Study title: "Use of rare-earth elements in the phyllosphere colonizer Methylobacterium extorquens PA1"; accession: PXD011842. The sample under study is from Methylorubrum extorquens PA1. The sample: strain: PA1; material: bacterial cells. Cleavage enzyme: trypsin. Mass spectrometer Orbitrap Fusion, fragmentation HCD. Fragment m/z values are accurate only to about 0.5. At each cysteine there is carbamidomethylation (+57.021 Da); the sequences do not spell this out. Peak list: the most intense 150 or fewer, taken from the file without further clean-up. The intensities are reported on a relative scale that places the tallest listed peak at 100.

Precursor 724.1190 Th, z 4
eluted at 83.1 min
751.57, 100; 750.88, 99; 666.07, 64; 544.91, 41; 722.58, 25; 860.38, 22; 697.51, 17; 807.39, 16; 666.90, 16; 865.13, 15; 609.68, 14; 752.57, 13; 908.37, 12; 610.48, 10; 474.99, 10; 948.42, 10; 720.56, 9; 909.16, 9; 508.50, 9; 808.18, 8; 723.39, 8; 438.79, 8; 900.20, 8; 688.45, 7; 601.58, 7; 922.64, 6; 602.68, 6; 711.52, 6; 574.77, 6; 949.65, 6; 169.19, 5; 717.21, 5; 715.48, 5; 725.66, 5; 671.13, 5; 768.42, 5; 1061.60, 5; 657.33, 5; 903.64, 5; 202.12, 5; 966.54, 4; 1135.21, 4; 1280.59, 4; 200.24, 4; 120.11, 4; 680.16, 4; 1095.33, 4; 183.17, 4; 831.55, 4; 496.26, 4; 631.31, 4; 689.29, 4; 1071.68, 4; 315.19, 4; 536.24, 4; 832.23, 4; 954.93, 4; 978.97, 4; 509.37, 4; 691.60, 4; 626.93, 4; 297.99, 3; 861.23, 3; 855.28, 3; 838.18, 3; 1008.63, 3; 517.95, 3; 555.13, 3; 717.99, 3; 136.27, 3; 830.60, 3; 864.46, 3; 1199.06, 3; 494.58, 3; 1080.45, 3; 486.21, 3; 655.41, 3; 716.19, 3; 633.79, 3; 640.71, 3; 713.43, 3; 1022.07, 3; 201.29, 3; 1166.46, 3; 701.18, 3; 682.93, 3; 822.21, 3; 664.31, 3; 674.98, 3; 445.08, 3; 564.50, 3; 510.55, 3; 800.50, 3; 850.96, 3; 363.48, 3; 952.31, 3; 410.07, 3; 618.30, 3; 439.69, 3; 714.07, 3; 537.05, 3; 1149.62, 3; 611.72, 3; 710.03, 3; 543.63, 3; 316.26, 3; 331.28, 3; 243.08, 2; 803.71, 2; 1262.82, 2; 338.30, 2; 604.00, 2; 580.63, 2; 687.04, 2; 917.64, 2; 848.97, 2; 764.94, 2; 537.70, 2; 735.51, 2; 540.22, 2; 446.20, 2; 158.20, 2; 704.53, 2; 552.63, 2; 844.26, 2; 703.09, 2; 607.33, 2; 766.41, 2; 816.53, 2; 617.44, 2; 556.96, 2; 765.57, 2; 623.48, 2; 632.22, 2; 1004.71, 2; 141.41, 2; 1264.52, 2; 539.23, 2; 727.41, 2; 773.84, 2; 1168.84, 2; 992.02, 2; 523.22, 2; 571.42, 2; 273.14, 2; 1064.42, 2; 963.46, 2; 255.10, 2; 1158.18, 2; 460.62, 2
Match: EGEFMRDTLSNLGLIEPDRPAITYR
Certainty: 0.98
Competing matches: -
Theoretical neutral mass: 2892.4440 Da
Mass error: +1.0 ppm
Cleavages seen: 9 of 24
Measured neutral mass: 2892.447 Da
Cleavage: one end was not made by the enzyme
Identified fragments:
438.79	y7^2 or y3
544.91	y9^2
609.68	y10^2
666.07	y11^2
697.51	b12^2
750.88	y13^2
807.39	y14^2
860.38	y22^3
865.13	b7
908.37	y16^2
948.42	b8-H2O
1166.46	b10